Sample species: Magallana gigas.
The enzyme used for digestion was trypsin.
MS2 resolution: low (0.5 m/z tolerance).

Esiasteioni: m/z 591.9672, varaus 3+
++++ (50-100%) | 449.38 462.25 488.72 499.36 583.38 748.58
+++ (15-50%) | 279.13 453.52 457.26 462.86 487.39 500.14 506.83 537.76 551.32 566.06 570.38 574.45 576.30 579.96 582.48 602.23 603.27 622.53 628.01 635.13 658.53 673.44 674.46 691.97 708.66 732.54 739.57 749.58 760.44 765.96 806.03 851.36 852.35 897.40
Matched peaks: b2 = 279.13; y8²⁺ = 462.25; y4 = 487.39; b9²⁺ = 551.32; y10²⁺ = 570.38; y5 = 602.23; y11²⁺ = 628.01; y6 = 673.44; y6+i = 674.46; y12²⁺ = 691.97; y13-H2O²⁺ = 739.57; y13²⁺ = 748.58; y7 = 760.44; y14²⁺ = 806.03; b7 = 851.36; b7+i = 852.35
Suggested sequence: YDIKDTDYSADLVKK (0.99)
Modifications: none; Theoretical neutral mass: 1772.8832 Da; Precursor mass error: -2.0 ppm; Explained intensity: 42%; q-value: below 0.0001; From protein: Choline transporter-like protein (CGI_10020454, K1RSZ8); Measured neutral mass: 1772.880 Da